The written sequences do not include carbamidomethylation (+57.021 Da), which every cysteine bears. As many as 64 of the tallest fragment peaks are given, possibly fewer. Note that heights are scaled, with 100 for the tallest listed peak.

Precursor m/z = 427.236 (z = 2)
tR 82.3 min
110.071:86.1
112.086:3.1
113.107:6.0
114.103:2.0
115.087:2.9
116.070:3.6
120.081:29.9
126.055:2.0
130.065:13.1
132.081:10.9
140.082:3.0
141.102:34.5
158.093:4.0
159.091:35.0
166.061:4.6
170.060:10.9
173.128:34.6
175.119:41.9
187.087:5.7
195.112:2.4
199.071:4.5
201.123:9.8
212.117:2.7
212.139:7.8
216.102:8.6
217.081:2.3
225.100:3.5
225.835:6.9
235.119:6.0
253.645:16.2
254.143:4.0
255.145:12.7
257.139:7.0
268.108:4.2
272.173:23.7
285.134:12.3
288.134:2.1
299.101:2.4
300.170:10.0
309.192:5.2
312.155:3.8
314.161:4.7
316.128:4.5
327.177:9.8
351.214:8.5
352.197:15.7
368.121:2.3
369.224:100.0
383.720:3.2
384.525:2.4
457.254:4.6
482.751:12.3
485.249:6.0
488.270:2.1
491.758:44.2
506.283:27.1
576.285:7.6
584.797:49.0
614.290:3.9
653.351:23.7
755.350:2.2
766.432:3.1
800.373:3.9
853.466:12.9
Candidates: {"SLFHPPR": "secure"}
PTMs: none | Formula: C40H60N12O9 | Theoretical neutral mass: 852.4606 Da | Share of listed intensity explained: 60% | From protein: AT-rich interactive domain-containing protein 2 (ARID2, Q68CP9) | Protein positions: 268-274 | Species: Homo sapiens | Observed mass: 852.457 Da | Termini: one end was not made by the enzyme | Residues whose order the peaks leave open: none
Ion assignments: 175.119 [y1+], 272.173 [y2+], 369.224 [y3+], 506.283 [y4+], 253.645 [y4++], 653.351 [y5+], 327.177 [y5++], 766.432 [y6+], 383.720 [y6++], 201.123 [b2+], 485.249 [b4+], 158.093 [y1-NH3+], 255.145 [y2-NH3+], 351.214 [y3-H2O+], 352.197 [y3-NH3+], 488.270 [y4-H2O+], 173.128 [a2+], 457.254 [a4+], 853.466 [parent+], 195.112 [internal-PP], 235.119 [internal-HP], 257.139 [internal-FH-CO], 285.134 [internal-FH], 110.071 [H immonium], 112.086 [R-NH3 immonium], 120.081 [F immonium]

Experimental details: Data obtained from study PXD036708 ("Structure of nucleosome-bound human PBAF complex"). Origin (species): Homo sapiens. Recorded for this sample: strain: Expi293F; material: purified recombinant PBAF complex bound to acetylated nucleosome; treatment: DSS cross-linking with ADP-BeF3. Enzyme: trypsin. The mass spectrometer used was Q Exactive, with HCD as the fragmentation method.